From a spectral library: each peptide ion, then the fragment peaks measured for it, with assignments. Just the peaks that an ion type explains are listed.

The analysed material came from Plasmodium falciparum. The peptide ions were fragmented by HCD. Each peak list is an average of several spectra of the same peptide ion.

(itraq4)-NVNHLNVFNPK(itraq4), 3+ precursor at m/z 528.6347
388.268(999) y2
291.215(718) y1
609.323(563) b4
472.264(466) b3
418.728(297) b6^2
649.380(256) y4
145.109(233) cleaved tag
110.071(194) H immonium
581.331(179) a4
305.164(167) b4^2
468.261(136) b7^2
502.311(129) y3
522.959(116) precursor-17^3
474.265(102) LNVF internal
410.215(88) b6-17^2
259.152(87) b1
370.257(86) y2-18
748.445(84) y5
Certainty: 99%

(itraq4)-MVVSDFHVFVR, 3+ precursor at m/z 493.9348
520.324(999) y4
676.346(529) b5
421.256(476) y3
657.383(201) y5
110.071(168) H immonium
145.108(154) cleaved tag
474.287(130) b3
175.119(124) y1
285.135(114) FH internal
375.217(105) b2
823.414(98) b6
543.308(86) b4-18
404.232(78) y3-17
658.334(78) b5-18
446.293(56) a3
209.140(50) HV-28 internal
276.148(49) b1
158.092(49) y1-17
804.454(47) y6
561.318(45) b4
795.418(43) a6
274.187(43) y2
237.135(41) HV internal
503.299(39) y4-17
1006.509(36) y8
384.203(34) FHV internal
402.729(31) y6^2
480.740(31) b7^2
Certainty: 99%

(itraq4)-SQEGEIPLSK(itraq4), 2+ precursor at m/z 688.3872
588.384(999) y4
675.308(536) b5
378.247(352) y2
291.215(292) y1
788.392(283) b6
145.109(166) cleaved tag
489.243(165) b3
887.532(144) y7
701.469(128) y5
232.142(122) b1
360.200(79) b2
546.264(78) b4
679.881(77) precursor-17^2
647.313(71) a5
491.332(64) y3
679.383(63) precursor-18^2
1016.576(60) y8
461.248(59) a3
204.146(49) a1
760.396(40) a6
570.374(36) y4-18
1144.632(29) y9
770.383(27) b6-18
332.206(27) a2
1127.612(25) y9-17
360.237(25) y2-18
830.511(22) y6
657.294(21) b5-18
885.447(17) b7
1126.629(11) y9-18
Certainty: 99%

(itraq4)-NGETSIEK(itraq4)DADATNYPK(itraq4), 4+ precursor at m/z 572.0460
388.269(999) y2
724.861(539) b11^2
136.076(511) Y immonium
291.216(297) y1
867.925(267) b14^2
760.380(200) b12^2
801.898(166) b13-18^2
631.828(163) b9^2
194.638(161) y2^2
633.299(121) b5
615.287(101) b5-18
667.347(79) b10^2
858.919(74) b14-18^2
574.314(73) b8^2
551.333(73) y3
445.217(72) b3
810.904(65) b13^2
145.109(56) cleaved tag
746.381(51) b6
648.349(45) y4-17
665.375(44) y4
715.856(40) b11-18^2
728.371(39) b6-18
259.153(38) b1
546.265(37) b4
875.425(33) b7
216.098(31) TN internal
528.255(28) b4-18
370.259(28) y2-18
276.170(27) y3^2
749.399(23) y5-17
857.411(21) b7-18
517.273(16) EK(itraq4)D internal
417.222(16) a3
Certainty: 99%